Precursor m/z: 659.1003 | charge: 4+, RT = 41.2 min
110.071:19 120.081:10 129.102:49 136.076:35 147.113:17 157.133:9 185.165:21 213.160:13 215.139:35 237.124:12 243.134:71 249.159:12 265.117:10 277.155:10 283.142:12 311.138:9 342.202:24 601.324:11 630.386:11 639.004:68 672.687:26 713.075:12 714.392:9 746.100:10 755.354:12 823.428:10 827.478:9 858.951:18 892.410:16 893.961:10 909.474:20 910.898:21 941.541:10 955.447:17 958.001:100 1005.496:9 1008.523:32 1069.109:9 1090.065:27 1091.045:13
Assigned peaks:
| m/z | ion |
|---|---|
| 147.113 | y1 |
| 714.392 | y6 |
| 823.428 | y14(2+) |
| 858.951 | y15(2+) |
| 909.474 | y16(2+) |
| 958.001 | y17(2+) |
| 639.004 | y17(3+) |
| 1008.523 | y18(2+) |
| 672.687 | y18(3+) |
| 1090.065 | y19(2+) |
| 243.134 | b2 |
| 342.202 | b3 |
| 129.102 | y1-H2O |
| 215.139 | a2 |
| 185.165 | int VL-CO |
| 213.160 | int VL |
| 237.124 | int YT-CO |
| 249.159 | int LY-CO |
| 265.117 | int YT |
| 277.155 | int LY |
| 110.071 | H immonium |
| 136.076 | Y immonium |
Best hit: IEVLYTPTAMIRPEPAHPREGQK (0.90)
Modified residues: none
Formula: C117H189N33O34S
Error: -2.8 ppm
Bonds covered: 10 of 22
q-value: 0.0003
Protein match: Cell adhesion molecule 3 (Cadm3, Q99N28)
Protein positions: 225-247
Taxon: Mus musculus
Stretches of unproven order: I1-E2, M10-H17, P18-Q22

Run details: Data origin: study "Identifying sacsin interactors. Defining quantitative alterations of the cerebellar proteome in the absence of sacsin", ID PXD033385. The study's record names Homo sapiens and Mus musculus. Sample conditions: strain: C57BL/6; material: cerebellum; genotype: Sacs knockout; extract: whole tissue lysate (8 M urea); method: Orbitrap Exploris 480. Cleaved with trypsin. Peptide fragmentation: HCD.